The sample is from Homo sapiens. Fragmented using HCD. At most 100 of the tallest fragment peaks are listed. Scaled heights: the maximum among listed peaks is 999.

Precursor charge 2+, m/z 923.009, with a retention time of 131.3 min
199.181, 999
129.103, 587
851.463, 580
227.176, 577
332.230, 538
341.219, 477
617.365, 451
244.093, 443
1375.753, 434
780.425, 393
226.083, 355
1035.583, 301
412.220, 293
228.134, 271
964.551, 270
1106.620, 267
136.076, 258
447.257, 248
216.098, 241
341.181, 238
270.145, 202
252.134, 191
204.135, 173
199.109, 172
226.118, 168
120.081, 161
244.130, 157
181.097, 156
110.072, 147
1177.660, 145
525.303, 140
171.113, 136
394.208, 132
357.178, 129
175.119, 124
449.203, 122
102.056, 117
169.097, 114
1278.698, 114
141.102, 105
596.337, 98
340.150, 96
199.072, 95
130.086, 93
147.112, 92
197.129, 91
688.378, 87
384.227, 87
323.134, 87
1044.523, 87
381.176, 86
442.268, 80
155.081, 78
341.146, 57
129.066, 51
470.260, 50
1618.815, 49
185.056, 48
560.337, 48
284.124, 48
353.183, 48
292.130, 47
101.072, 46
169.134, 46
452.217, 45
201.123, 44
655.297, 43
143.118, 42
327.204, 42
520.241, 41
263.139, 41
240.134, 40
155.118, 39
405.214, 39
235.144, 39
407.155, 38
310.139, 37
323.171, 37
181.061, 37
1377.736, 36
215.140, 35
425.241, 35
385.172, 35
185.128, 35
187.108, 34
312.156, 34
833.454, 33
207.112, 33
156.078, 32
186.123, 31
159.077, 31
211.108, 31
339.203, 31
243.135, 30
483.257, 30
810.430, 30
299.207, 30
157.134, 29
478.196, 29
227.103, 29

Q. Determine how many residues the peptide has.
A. Length: 18 residues.

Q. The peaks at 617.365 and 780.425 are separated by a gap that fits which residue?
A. Measured gap 163.060 versus residue mass 163.063: a match to tyrosine (Y).

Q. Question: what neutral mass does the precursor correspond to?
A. Result 1844.003 Da; calc: (m/z − 1.00728) × 2.

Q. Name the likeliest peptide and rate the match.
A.
- IINEPTAAAIAYGLDKKG 0.99

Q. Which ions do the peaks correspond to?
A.
102.06: immonium E
136.08: immonium Y
143.12: int GL-CO
157.13: int AI-CO
171.11: int GL
181.10: int PT-H2O
185.13: int AI
186.12: y2-H2O
187.11: y2-NH3
199.11: int PT
199.18: a2
204.14: y2
216.10: int NE-CO
226.08: int NE-H2O
227.10: int EP
227.18: b2
228.13: int IN
244.09: int NE
244.13: int DK
252.13: int PTA-H2O
270.15: int PTA
292.13: int AYG
323.13: int NEP-H2O
327.20: int AAAI
332.23: y3
341.15: int NEP
341.18: int PTAA
341.22: b3
357.18: int INE
405.21: int IAYG
412.22: int PTAAA
442.27: a4
447.26: y4
449.20: int YGLD
470.26: b4
525.30: int PTAAAI
560.34: y5
617.37: y6
688.38: y14++
780.43: y7
810.43: b8
833.45: y8-H2O
851.46: y8
964.55: y9
1035.58: y10
1106.62: y11
1177.66: y12
1278.70: y13
1375.75: y14

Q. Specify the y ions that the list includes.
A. y2, y3, y4, y5, y6, y7, y8, y9, y10, y11, y12, y13 and y14.

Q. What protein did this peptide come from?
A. Heat shock-related 70 kDa protein 2 (HSPA2, P54652), residues 173 to 190.

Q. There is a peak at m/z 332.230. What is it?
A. The m/z 332.230 peak is y3, meaning the last 3 residues (KKG), charge 1+.